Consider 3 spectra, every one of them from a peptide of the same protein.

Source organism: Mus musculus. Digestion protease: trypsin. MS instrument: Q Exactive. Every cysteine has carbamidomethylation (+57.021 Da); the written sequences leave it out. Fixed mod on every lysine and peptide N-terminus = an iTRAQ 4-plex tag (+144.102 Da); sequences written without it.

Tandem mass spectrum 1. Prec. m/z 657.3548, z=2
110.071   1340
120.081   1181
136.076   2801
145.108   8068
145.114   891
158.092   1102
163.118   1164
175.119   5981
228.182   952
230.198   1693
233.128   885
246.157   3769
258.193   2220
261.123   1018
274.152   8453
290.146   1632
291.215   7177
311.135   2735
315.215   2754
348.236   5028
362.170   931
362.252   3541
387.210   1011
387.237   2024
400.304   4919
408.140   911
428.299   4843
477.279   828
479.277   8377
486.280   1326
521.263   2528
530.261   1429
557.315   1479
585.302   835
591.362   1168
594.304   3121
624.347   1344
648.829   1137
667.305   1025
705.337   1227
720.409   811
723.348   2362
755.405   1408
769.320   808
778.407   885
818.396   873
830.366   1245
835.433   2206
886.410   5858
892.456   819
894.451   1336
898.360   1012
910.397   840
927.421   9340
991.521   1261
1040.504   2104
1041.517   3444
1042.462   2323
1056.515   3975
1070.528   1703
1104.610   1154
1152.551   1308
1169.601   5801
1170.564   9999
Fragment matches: y1+ +K 291.215, y2+ +G 348.236, y3+ +M 479.277, y4+ +D 594.304, y5+ +E 723.348, y6+ +Y 886.410, y8+ +GI 1056.515, b1+ +L 258.193, b2+ +G 315.215, b3+ +I 428.299, b4+ +Y 591.362, b5+ +E 720.409, b6+ +D 835.433, y5-H2O+ 705.337, a1+ 230.198, a3+ 400.304, internal YED 408.140, imm Y 136.076, tag ion 145.108
Hits:
1. LGIYEDMGK [0.99]

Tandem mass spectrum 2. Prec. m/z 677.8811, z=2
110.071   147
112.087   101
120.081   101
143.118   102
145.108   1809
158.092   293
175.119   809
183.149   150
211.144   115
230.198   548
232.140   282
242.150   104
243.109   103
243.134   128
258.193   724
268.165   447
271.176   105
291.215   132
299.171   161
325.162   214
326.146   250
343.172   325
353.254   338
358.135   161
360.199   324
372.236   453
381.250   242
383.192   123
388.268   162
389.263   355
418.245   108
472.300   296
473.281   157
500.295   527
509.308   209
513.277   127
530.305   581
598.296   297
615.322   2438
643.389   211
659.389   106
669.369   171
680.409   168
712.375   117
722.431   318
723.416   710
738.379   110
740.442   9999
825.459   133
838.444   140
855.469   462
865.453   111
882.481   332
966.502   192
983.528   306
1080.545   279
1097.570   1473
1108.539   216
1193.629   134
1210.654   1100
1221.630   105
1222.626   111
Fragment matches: y1+ +R 175.119, y2+ +G 232.140, y3+ +Q 360.199, y4+ +I 473.281, y5+ +G 530.305, y6+ +L 643.389, y7+ +P 740.442, y8+ +D 855.469, y9+ +Q 983.528, y10+ +N 1097.570, b1+ +I 258.193, b2+ +N 372.236, b3+ +Q 500.295, b4+ +D 615.322, b5+ +P 712.375, b6+ +L 825.459, b7+ +G 882.481, y1-NH3+ 158.092, y3-NH3+ 343.172, y5-NH3+ 513.277, y7-NH3+ 723.416, y8-NH3+ 838.444, y9-NH3+ 966.502, y10-NH3+ 1080.545, b4-NH3+ 598.296, b7-NH3+ 865.453, a1+ 230.198, a3+ 472.300, parent-NH3++ 669.369, internal PL-CO 183.149, internal PL 211.144, internal IQ 242.150, internal NQ 243.109, internal PLG 268.165, internal GIQ 299.171, internal NQD 358.135, internal PLGI 381.250, internal DPLG 383.192, internal PLGIQ 509.308, imm R-NH3 112.087, tag ion 145.108
Hits:
1. INQDPLGIQGR [0.99]

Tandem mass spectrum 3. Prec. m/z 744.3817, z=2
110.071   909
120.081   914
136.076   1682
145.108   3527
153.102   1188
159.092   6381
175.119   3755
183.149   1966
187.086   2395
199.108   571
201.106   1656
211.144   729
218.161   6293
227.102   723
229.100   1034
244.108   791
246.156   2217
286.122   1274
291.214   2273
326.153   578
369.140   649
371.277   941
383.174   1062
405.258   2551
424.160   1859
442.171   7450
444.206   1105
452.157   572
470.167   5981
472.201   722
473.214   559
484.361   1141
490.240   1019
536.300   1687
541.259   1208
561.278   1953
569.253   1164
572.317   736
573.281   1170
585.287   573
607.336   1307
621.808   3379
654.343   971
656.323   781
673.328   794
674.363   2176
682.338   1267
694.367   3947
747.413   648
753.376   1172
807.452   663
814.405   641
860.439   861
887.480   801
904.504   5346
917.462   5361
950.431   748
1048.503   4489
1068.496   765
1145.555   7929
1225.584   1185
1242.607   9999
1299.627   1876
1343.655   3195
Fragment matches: y1+ +R 175.119, y3+ +WE 490.240, y4+ +A 561.278, y5+ +L 674.363, y6+ +W 860.439, y7+ +G 917.462, y8+ +M 1048.503, y9+ +P 1145.555, y9++ 573.281, y10+ +P 1242.607, y10++ 621.808, b1+ +T 246.156, b6+ 814.405, y3-NH3+ 473.214, y10-NH3+ 1225.584, a1+ 218.161, internal PM-CO 201.106, internal PM 229.100, internal GW 244.108, internal PMG 286.122, internal PPM 326.153, internal PPMG 383.174, internal PMGW 472.201, internal PPMGW 569.253, internal PMGWL 585.287, internal PMGWLA 656.323, internal PPMGWL 682.338, imm W 159.092, tag ion 145.108
Hits:
1. TPPMGWLAWER [0.99]

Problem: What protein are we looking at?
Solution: Alpha-N-acetylgalactosaminidase (Naga, Q9QWR8).

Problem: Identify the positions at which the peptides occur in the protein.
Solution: TPPMGWLAWER (25-35), LGIYEDMGK (116-124), INQDPLGIQGR (305-315).

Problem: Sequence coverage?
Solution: 7% of the protein: 31 of 415 residues.